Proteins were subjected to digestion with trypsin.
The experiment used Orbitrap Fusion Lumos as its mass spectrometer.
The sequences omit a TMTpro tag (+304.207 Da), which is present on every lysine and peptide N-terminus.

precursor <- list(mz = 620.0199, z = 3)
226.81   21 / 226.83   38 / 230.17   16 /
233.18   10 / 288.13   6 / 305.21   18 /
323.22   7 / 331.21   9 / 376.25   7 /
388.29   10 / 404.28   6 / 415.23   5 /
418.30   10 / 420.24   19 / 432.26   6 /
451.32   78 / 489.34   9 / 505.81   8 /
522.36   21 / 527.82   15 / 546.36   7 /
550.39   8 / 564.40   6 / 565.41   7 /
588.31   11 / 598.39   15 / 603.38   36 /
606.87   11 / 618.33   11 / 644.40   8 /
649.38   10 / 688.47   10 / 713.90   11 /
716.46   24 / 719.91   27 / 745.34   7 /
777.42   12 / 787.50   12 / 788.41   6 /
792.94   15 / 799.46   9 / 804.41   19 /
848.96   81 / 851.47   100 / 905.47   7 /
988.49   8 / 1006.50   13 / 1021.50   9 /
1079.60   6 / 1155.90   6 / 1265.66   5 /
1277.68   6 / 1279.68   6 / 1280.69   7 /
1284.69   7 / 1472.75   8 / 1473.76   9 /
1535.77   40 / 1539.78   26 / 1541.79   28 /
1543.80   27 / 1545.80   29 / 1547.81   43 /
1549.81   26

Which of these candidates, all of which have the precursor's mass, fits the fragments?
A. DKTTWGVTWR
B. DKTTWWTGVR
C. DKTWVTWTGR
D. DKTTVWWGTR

Candidate B. In terms of matched b and y ions, the counts are 8 for A, 11 for B, 4 for C and 6 for D.

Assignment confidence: 0.99
Annotation: y3 (331.21), y4 (432.26), y5 (618.33), y6 (804.41), y7 (905.47), y8 (1006.50), y9++ (719.91), b1 (420.24), b4++ (527.82), b6++ (713.90), b8++ (792.94), y4-NH3 (415.23), y8-H2O (988.49), cleaved tag (305.21)